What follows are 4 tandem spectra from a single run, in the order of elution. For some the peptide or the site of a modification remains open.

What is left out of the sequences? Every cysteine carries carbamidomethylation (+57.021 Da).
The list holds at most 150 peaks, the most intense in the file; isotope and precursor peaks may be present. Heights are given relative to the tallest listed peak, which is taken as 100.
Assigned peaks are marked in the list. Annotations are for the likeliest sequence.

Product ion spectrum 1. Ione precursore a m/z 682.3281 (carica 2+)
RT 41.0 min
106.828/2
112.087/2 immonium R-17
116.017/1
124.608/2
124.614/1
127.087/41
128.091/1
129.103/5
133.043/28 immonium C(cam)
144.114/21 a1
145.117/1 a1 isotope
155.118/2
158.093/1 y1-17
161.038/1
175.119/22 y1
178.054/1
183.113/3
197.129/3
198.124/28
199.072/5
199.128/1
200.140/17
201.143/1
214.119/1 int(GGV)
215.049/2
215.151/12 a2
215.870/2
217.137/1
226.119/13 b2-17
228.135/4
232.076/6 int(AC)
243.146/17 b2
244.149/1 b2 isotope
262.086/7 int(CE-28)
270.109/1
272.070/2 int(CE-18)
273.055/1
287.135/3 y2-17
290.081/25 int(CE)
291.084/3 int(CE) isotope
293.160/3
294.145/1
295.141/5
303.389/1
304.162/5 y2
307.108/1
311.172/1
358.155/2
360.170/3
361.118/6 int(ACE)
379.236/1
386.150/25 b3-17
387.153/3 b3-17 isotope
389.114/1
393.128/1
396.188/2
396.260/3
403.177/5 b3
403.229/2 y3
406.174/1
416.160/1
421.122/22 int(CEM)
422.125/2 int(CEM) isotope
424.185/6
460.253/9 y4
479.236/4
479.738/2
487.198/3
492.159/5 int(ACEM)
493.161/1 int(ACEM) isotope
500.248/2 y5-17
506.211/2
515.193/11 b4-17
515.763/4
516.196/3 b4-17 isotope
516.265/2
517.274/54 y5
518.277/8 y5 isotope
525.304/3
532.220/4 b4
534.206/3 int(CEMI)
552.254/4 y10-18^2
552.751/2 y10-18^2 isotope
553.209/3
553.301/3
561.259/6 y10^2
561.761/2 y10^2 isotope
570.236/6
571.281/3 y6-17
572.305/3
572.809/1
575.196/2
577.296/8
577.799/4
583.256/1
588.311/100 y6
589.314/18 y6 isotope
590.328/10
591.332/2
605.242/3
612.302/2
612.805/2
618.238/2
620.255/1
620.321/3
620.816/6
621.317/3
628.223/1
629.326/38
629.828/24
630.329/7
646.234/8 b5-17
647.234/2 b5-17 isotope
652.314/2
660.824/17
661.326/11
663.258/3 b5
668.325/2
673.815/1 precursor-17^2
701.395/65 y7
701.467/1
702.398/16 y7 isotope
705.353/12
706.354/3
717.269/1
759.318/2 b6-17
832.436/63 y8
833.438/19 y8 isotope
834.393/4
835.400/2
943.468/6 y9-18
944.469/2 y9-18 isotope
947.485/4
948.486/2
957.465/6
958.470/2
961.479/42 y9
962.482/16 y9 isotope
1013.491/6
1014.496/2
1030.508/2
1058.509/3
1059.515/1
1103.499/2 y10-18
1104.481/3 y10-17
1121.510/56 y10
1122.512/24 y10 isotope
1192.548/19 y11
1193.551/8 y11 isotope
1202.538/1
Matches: {"K(carb)ACEMIAGGVER": 0.90}
Calculated monoisotopic mass: 1362.6384 Da
Bond coverage: 11 of 11
Observed mass: 1362.642 Da
Residues the ladder does not order: none

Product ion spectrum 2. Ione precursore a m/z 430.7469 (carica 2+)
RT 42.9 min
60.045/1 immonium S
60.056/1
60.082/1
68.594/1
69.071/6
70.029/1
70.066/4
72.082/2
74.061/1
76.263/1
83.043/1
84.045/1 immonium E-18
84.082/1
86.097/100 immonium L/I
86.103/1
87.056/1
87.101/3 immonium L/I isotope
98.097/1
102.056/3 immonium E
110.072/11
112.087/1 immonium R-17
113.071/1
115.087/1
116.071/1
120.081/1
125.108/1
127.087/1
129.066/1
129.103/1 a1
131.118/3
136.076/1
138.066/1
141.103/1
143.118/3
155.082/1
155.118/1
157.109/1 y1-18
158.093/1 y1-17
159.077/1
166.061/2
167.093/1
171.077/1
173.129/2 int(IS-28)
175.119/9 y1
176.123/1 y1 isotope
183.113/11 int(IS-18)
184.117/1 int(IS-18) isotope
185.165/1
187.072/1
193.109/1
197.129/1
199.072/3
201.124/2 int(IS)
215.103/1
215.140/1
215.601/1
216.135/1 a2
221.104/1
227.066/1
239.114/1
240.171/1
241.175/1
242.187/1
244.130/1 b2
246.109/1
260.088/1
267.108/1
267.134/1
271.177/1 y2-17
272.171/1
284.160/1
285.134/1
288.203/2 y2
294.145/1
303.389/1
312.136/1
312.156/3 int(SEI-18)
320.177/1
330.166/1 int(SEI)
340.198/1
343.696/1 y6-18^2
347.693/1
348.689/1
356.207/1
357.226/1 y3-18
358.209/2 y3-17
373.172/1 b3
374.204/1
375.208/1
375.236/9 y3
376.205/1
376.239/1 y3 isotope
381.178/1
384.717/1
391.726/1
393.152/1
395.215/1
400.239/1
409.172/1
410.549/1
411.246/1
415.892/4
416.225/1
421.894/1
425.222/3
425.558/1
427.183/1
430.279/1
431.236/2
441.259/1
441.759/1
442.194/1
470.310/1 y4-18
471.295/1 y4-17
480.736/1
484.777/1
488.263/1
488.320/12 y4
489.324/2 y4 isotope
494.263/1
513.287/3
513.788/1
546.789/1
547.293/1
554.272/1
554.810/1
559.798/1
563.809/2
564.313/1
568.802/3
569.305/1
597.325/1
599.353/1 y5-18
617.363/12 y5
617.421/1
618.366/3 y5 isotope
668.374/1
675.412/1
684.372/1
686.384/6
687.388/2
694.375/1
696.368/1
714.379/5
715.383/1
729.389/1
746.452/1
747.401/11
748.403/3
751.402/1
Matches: {"(carb)-ISEISLR": 0.35}
Observed mass: 859.479 Da

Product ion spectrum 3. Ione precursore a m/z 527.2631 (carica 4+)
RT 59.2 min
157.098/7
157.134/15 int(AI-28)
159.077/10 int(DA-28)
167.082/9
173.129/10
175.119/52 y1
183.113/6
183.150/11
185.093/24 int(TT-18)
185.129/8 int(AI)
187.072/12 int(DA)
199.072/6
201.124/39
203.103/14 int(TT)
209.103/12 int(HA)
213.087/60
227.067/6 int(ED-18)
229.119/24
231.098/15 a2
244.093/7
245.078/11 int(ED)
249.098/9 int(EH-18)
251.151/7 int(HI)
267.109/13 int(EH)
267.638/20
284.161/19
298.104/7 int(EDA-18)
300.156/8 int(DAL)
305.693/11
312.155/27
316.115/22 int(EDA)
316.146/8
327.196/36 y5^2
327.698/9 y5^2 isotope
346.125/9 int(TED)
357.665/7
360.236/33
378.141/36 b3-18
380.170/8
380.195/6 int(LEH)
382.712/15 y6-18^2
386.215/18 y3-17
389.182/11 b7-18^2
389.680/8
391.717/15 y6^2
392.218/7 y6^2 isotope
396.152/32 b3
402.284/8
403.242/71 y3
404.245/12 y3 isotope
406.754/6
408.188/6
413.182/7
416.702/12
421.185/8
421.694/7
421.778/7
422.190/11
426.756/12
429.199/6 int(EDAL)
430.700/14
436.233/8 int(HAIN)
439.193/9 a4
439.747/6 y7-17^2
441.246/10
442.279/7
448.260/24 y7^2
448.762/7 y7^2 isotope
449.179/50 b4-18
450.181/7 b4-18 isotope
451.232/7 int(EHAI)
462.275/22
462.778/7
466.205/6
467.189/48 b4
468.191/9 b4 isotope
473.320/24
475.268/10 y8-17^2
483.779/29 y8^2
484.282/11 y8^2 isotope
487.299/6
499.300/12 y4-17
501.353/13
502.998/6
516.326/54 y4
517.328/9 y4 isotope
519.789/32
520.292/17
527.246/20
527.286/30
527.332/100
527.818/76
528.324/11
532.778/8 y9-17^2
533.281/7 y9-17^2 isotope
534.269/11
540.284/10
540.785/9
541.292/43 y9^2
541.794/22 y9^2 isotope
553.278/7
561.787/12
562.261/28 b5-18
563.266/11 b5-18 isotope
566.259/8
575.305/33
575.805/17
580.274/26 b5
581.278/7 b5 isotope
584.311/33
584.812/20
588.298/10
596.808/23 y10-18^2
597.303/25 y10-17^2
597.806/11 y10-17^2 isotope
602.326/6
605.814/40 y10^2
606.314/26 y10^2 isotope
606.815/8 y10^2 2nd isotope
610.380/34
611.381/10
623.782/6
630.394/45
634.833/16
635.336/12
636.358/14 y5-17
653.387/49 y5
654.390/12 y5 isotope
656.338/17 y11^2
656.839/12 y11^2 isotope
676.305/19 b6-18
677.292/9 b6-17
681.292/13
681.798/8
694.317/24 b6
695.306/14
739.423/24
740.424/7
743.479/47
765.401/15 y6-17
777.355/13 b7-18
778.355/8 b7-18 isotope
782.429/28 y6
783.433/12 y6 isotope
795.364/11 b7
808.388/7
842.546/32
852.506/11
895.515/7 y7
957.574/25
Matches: {"EEHAINTTEDALEHIGK(carb)R": 0.85}
Calculated monoisotopic mass: 2105.0138 Da
Bond coverage: 14 of 17
Observed mass: 2105.023 Da
Residues the ladder does not order: E1-H3, G16-K17

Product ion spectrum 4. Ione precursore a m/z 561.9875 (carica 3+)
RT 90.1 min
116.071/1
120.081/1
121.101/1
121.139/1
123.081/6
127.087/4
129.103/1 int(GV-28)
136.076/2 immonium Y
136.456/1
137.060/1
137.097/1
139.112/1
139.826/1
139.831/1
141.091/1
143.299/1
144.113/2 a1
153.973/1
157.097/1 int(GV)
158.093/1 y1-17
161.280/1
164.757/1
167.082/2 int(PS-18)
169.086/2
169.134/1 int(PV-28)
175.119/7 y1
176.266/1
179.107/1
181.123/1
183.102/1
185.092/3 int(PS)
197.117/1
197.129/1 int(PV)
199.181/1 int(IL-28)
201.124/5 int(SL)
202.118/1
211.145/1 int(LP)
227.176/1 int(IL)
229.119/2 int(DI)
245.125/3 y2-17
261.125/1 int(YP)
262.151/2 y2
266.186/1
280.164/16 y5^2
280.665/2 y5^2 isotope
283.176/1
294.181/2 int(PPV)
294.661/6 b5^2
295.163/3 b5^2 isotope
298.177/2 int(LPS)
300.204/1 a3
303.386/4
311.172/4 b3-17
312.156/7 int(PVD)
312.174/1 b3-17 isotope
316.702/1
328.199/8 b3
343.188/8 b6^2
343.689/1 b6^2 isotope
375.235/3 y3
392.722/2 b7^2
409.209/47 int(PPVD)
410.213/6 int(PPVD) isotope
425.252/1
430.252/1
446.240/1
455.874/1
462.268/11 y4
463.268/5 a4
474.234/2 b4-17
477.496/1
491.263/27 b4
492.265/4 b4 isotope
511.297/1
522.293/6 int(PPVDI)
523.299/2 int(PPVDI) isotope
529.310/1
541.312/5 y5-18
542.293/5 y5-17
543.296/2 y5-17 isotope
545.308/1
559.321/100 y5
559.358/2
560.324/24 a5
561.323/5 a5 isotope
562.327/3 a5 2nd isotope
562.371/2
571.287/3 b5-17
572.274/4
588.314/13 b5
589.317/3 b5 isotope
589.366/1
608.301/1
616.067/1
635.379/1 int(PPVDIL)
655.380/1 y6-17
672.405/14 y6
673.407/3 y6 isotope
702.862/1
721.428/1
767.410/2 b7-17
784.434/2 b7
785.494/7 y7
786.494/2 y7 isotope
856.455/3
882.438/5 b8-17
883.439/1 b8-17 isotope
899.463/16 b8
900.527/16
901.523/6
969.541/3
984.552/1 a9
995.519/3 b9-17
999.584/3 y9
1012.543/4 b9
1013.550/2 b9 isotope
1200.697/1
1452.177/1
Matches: {"(carb)-KGVYPPVDILPSLSR": 0.90}
Calculated monoisotopic mass: 1682.9356 Da
Bond coverage: 12 of 14
Observed mass: 1682.941 Da
Residues the ladder does not order: K1-V3

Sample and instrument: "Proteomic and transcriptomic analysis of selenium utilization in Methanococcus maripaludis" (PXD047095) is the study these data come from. Source species: Methanococcus maripaludis. Recorded for this sample: strain: JJ (DSM 2067); genome: CP026606; material: cells; medium: McSe medium. Protein cleavage by trypsin. The spectra come from Q Exactive, and fragmentation was by HCD.